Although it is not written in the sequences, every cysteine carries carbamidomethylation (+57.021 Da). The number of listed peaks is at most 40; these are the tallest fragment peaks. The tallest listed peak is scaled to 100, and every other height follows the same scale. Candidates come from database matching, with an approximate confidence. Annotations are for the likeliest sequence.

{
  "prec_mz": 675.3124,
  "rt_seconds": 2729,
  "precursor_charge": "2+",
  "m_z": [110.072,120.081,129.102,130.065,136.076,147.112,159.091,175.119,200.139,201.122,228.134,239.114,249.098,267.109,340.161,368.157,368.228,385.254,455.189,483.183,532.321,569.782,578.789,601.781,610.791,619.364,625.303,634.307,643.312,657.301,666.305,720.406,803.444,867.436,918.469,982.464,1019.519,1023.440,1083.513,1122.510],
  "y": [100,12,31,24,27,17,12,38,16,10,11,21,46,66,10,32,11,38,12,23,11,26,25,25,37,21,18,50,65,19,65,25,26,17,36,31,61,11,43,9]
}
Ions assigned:
175.12	y1+ +R
385.25	y3+ +PL
532.32	y4+ +F
619.36	y5+ +S
720.41	y6+ +T
867.44	y7+ +M[Oxidation]
982.46	y8+ +D
1083.51	y9+ +T
610.79	y10++ +H
267.11	b2+ +[Acetyl]-SH
368.16	b3+ +T
483.18	b4+ +D
368.23	y3-NH3+
803.44	y7-CH4SO+
918.47	y8-CH4SO+
1019.52	y9-CH4SO+
578.79	y10-CH4SO++
601.78	y10-H2O++
249.10	b2-H2O+
239.11	a2+
340.16	a3+
455.19	a4+
643.31	precursor-CH4SO++
666.31	precursor-H2O++
110.07	immonium H
120.08	immonium F
Shortlist:
1. [Acetyl]-SHTDM[Oxidation]TSFPLR (confidence 99%)
PTMs: acetylation on the N-terminus and oxidation on M5
Formula: C57H88N16O20S
Precursor error: +1.6 ppm

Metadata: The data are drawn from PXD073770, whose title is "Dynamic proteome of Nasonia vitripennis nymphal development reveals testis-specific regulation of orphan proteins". The sample originates from Nasonia vitripennis. Digestion of the proteins employed trypsin. The instrument in this experiment was Q Exactive HF.